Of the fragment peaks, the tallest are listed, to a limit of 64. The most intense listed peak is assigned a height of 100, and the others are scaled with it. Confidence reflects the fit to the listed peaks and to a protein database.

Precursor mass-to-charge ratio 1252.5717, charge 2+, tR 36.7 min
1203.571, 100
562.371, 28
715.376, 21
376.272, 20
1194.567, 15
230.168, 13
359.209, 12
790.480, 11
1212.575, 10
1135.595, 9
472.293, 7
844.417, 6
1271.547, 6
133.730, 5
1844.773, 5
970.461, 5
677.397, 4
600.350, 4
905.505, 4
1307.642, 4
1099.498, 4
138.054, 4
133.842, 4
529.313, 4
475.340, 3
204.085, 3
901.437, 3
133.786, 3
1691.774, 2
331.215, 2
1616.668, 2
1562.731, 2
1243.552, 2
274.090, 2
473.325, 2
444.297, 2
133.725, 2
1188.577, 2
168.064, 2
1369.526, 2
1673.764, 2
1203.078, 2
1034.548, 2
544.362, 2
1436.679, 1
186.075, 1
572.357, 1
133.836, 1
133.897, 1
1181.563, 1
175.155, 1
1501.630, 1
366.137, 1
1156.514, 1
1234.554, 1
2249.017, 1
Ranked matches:
* (tmt)-ELGADEGS(ph)EGDTEDLDSVK(tmt) (99%)
Mass error: +1.3 ppm
Explained intensity: 82%
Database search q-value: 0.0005
Protein: Family with sequence similarity 167 member B (fam167b, A0A8M1QR96)
Residues: 5-23
Precursor neutral mass: 2503.129 Da
Residues the ladder does not order: G10-D11
Identified fragments:
- 230.168: cleaved tag
- 331.215: a1+
- 359.209: b1+
- 376.272: y1+
- 444.297: a2+
- 472.293: b2+
- 475.340: y2+
- 529.313: b3+
- 544.362: y3-H2O+
- 562.371: y3+
- 572.357: a4+
- 600.350: b4+
- 677.397: y4+
- 715.376: b5+
- 790.480: y5+
- 844.417: b6+
- 901.437: b7+
- 905.505: y6+
- 970.461: b8-H3PO4+
- 1034.548: y7+
- 1099.498: b9-H3PO4+
- 1135.595: y8+
- 1156.514: b10-H3PO4+
- 1203.571: p-H3PO4++
- 1243.552: p-H2O++
- 1271.547: b11-H3PO4+
- 1307.642: y10+
- 1369.526: b11+
- 1436.679: y11+
- 1501.630: b13-H3PO4+
- 1562.731: y13-H3PO4+
- 1616.668: b14-H3PO4+
- 1691.774: y14-H3PO4+
- 1844.773: b16-H3PO4+

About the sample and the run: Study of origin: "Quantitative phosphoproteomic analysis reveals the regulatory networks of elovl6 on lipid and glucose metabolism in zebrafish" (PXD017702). The analysed material came from Danio rerio. Recorded for this sample: material: liver; extract: IMAC phosphopeptide enrichment; tmt mix: wild type and elovl6 knockout livers. Proteins were subjected to digestion with trypsin. The spectra come from Q Exactive Plus, and fragmentation was by HCD.